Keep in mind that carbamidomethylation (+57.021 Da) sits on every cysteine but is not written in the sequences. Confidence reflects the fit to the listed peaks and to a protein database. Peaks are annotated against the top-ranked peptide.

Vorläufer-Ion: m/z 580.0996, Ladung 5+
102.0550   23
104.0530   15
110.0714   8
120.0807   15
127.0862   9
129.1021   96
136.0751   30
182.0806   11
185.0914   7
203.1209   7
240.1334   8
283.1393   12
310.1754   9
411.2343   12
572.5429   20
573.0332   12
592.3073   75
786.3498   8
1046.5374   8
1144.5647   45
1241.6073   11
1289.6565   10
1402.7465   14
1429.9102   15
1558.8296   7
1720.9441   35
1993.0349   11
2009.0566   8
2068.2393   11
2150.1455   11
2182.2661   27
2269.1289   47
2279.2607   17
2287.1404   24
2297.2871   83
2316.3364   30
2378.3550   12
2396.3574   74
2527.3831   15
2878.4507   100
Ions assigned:
m/z 102.0550: a1
m/z 104.0530: Imm-M
m/z 110.0714: Imm-H
m/z 120.0807: Imm-F
m/z 136.0751: Imm-Y
m/z 182.0806: y1
m/z 283.1393: internal PGQ
m/z 310.1754: y2
m/z 411.2343: internal PGQK
m/z 592.3073: y5
m/z 786.3498: b7-H2O
m/z 1144.5647: b19-NH3++
m/z 1241.6073: b11-H2O
m/z 2009.0566: b17-H2O
m/z 2150.1455: y18
m/z 2287.1404: b19-H2O
Interpretation: ETMKEQGVLKDFLKNHKYDPGQKY (0.60)
Observed mass: 2895.462 Da

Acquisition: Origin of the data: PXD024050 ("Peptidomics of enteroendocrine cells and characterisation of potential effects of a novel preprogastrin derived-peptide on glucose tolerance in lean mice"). Sample species: Mus musculus. These are peptides measured without any protease digest. Which instrument? Q Exactive.